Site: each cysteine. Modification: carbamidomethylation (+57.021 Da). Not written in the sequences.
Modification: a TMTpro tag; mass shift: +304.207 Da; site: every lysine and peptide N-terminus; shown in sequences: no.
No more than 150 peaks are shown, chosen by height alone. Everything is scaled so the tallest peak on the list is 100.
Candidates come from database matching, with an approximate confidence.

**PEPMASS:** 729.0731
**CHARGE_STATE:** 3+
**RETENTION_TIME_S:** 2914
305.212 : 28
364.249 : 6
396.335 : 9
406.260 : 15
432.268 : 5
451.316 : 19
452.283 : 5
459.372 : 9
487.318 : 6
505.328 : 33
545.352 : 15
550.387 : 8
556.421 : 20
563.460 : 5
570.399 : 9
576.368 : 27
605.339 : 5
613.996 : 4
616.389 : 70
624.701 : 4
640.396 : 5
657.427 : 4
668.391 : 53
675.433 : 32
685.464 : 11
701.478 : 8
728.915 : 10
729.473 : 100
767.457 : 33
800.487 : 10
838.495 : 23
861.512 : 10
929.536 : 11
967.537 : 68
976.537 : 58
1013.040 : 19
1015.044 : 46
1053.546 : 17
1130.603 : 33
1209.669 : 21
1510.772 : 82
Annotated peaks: 451.316 = y1 | 550.387 = y2 | 1209.669 = y8 | 605.339 = y8²⁺ | 1510.772 = y10 | 406.260 = b1 | 505.328 = b2 | 576.368 = b3 | 675.433 = b4 | 861.512 = b5 | 976.537 = b6 | 487.318 = b2-H2O | 657.427 = b4-H2O | 305.212 = tag ion
Candidate sequences: {"TVAVWDSETGERVK": "99%"}
Mods: only the fixed ones; Elemental formula: C84[13C]14H159N21[15N]4O30; Calculated mass: 2184.2036 Da; Share of listed intensity explained: 36%; From protein: U5 small nuclear ribonucleoprotein 40 kDa protein (SNRNP40, Q96DI7); Residues: 132-145; Precursor neutral mass: 2184.197 Da

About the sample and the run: The origin of the sample is Homo sapiens. The sample: run type: fraction series; extract: whole proteome (no phospho-enrichment); tmt channels: vehicle (DMSO) or ALK inhibitor (AL1), monoculture or coculture with fibroblasts, 4 replicates each; fraction: 14. Digestion of the proteins employed trypsin. Instrument = Q Exactive.